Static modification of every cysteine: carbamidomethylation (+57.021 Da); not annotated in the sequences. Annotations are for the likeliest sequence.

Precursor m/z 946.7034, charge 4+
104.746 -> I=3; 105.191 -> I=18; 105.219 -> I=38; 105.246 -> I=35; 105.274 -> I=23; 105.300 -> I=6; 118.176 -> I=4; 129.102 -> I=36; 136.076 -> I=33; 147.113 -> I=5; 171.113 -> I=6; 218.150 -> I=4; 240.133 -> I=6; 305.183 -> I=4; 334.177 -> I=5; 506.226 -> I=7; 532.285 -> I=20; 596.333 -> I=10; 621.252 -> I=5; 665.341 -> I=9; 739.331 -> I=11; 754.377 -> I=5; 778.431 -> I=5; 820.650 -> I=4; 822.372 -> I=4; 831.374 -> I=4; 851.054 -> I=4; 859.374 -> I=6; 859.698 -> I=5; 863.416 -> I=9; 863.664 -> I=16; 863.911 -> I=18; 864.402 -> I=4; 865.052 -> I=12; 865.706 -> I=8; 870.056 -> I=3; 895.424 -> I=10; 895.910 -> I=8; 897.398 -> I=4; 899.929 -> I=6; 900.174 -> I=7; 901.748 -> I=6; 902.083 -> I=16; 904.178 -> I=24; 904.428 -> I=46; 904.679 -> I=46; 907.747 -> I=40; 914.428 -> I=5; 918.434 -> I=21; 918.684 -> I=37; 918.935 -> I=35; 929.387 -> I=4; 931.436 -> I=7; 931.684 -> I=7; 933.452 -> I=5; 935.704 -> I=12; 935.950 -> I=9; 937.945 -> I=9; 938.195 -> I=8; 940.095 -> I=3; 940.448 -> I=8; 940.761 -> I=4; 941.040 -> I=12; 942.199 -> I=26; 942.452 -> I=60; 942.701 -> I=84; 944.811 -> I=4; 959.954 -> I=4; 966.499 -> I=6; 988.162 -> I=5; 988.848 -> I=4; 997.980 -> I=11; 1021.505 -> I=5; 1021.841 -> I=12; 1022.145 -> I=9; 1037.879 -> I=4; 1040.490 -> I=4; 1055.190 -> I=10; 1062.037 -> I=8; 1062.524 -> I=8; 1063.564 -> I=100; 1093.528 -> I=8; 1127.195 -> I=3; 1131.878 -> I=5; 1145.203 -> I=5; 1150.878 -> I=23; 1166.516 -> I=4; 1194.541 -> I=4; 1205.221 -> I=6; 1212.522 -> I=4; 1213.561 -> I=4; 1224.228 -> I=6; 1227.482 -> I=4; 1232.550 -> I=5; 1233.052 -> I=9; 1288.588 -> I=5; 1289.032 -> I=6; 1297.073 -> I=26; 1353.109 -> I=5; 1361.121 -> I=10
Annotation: 147.113 y1+, 218.150 y2+, 305.183 y3+, 665.341 y7+, 778.431 y8+, 966.499 y10+, 1063.564 y11+, 532.285 y11++, 596.333 y12++, 933.452 y18++, 997.980 y19++, 1062.037 y20++, 944.811 y26+++, 1021.505 y28+++, 1055.190 y29+++, 1093.528 y30+++, 1131.878 y31+++, 1150.878 y32+++, 863.416 y32++++, 1205.221 y33+++, 904.178 y33++++, 1224.228 y34+++, 918.434 y34++++, 171.113 b2+, 334.177 b3+, 506.226 b5+, 621.252 b6+, 831.374 b15++, 895.424 b16++, 959.954 b17++, 1232.550 b22++, 1297.073 b23++, 865.052 b23+++, 1361.121 b24++, 907.747 b24+++, 940.095 b25+++, 1040.490 b28+++, 129.102 y1-H2O+, 822.372 b15-H2O++, 1166.516 b21-H2O++, 942.199 parent-H2O++++, 942.452 parent-NH3++++, 136.076 immonium Y, 863.664 y32++++ isotope, 863.911 y32++++ 2nd isotope, 904.428 y33++++ isotope, 904.679 y33++++ 2nd isotope, 918.684 y34++++ isotope, 918.935 y34++++ 2nd isotope, 942.701 parent-NH3++++ isotope, 1021.841 y28+++ isotope, 1233.052 b22++ isotope
Candidate: LGYGDDTTEKTQTNHKEENTSNEKPSTITSATSAK [high]
Precursor mass error: +3.3 ppm; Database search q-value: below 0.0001; Observed mass: 3782.784 Da; Stretches of unproven order: T8-E9, K10-H15, E18-N22, S26-T27, T29-T32

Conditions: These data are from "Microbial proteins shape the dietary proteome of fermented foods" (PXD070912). Recorded for this sample: material: tempeh; extract: SDS lysate, S-Trap tryptic peptides. Protease: trypsin. Mass spectrometer: Orbitrap Exploris 480. Fragmentation method: HCD.